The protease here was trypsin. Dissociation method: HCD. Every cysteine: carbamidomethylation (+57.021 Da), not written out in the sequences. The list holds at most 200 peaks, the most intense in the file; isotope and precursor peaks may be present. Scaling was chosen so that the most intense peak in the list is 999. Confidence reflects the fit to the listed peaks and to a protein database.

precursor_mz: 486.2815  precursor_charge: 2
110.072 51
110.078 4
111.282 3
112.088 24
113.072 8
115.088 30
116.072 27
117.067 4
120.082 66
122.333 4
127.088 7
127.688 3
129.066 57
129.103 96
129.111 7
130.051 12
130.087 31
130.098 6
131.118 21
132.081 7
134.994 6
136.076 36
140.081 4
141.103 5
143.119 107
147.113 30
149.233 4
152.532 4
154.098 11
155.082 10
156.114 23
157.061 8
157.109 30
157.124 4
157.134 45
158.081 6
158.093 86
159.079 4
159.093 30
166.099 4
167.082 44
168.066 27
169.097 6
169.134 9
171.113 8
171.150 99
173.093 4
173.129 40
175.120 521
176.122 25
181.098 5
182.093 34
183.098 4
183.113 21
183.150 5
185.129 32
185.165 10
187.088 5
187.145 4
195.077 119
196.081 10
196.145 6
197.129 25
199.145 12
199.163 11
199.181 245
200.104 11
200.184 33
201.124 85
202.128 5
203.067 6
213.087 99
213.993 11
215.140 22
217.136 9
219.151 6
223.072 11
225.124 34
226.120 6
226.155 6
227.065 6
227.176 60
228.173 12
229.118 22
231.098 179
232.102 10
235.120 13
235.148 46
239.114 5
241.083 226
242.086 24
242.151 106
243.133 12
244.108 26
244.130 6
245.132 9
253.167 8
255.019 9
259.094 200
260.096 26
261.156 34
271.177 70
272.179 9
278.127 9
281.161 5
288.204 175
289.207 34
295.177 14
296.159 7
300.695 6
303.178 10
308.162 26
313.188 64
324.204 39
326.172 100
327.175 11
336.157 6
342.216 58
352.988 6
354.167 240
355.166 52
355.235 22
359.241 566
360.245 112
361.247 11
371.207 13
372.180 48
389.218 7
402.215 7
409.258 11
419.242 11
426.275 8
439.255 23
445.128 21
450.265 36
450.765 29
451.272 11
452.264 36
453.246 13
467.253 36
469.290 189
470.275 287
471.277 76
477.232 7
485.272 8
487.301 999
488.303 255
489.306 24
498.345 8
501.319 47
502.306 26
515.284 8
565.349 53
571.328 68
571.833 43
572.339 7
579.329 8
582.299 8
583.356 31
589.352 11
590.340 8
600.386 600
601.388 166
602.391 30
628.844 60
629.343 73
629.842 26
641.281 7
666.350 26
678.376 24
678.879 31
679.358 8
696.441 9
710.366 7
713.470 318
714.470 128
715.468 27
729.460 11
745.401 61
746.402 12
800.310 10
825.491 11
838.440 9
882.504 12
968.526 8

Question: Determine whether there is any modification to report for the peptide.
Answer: The answer is no.

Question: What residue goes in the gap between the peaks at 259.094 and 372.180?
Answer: The residue mass of leucine or isoleucine (L/I) is 113.084, which matches the gap of 113.086.

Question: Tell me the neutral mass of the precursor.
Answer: By the relation M = (m/z − 1.00728) × 2, M is 970.548 Da.

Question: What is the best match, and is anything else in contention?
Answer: EELLQALR - very strong

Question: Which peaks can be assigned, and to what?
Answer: 600.39 [y5], 359.24 [y3], 175.12 [y1], 713.47 [y6], 470.28 [y4-NH3], 199.18 [int(LL-CO)], 354.17 [b3-H2O], 241.08 [b2-H2O], 259.09 [b2], 469.29 [y4-H2O], 231.10 [a2], 288.20 [y2], 601.39 [y5 M+1], 714.47 [y6 M+1], 360.25 [y3 M+1], 242.15 [int(LQ)], 158.09 [y1-NH3], 471.28 [y4-NH3 M+1], 271.18 [y2-NH3], 313.19 [int(LQA)], 227.18 [int(LL)], 342.22 [y3-NH3], 372.18 [b3], 157.13 [int(AL-CO)], 467.25 [b4-H2O], 289.21 [y2 M+1], 225.12 [int(EL-H2O)], 200.18 [int(LL-CO) M+1], 185.13 [int(AL)], 583.36 [y5-NH3], 602.39 [y5 M+2], 157.11 [y1-H2O], 715.47 [y6 M+2], 666.35 [b6-H2O], 260.10 [b2 M+1], 176.12 [y1 M+1], 242.09 [b2-H2O M+1], 112.09 [imm R-NH3], 215.14 [int(EL-CO)], 355.24 [int(LLQ)], 243.13 [int(EL)], 200.10 [int(QA)], 825.49 [y7-NH3], 361.25 [y3 M+2], 232.10 [a2 M+1], 696.44 [y6-NH3], 272.18 [y2-NH3 M+1], 426.28 [int(LLQA)], 300.70 [y5^2+]

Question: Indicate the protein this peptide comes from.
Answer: Exonuclease 3'-5' domain-containing protein 2 (EXD2, Q9NVH0), residues 521 to 528.

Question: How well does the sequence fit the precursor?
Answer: Referenced to the computed m/z of 486.2796, the error is +3.8 ppm.